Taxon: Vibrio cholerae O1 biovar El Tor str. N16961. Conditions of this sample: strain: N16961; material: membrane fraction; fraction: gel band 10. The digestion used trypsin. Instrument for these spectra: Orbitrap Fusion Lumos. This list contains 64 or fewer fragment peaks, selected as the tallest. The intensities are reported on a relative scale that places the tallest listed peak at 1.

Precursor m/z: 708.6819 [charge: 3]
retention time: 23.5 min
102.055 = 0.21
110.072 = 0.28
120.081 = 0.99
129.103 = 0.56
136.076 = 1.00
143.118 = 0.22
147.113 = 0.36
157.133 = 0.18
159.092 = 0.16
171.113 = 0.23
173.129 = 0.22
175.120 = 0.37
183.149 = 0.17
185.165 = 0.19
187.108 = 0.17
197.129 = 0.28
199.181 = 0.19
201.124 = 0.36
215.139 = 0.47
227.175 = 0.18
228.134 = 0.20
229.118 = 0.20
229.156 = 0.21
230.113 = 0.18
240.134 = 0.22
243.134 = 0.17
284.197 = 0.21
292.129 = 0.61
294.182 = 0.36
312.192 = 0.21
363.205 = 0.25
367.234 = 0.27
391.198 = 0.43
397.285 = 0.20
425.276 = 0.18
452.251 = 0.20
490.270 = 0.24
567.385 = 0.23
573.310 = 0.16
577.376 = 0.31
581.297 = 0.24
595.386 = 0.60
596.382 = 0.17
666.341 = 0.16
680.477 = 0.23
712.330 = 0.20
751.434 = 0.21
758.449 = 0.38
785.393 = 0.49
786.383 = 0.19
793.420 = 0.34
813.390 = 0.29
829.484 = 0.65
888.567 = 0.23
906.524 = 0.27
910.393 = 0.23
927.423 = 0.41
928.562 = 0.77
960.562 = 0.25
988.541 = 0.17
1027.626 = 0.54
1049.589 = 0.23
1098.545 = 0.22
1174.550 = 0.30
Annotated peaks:
147.113	y1
294.182	y2
452.251	y4
581.297	y5
712.330	y6
813.390	y7
927.423	y8
1098.545	b9
129.103	y1-H2O
910.393	y8-NH3
240.134	b2-H2O
102.055	a1
120.081	imm. F
159.092	imm. W
Possible identities:
1) EKPTWIEVDVNTMEGTFK: 90%
Chemical formula: C95H146N22O31S; Calculated monoisotopic mass: 2123.0245 Da; Precursor error: -0.3 ppm; Matched intensity: 24%; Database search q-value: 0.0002; Protein: Small ribosomal subunit protein uS4 (rpsD, Q9KP07); Organism: Vibrio cholerae; Order taken from the database: E1-D9, G15-T16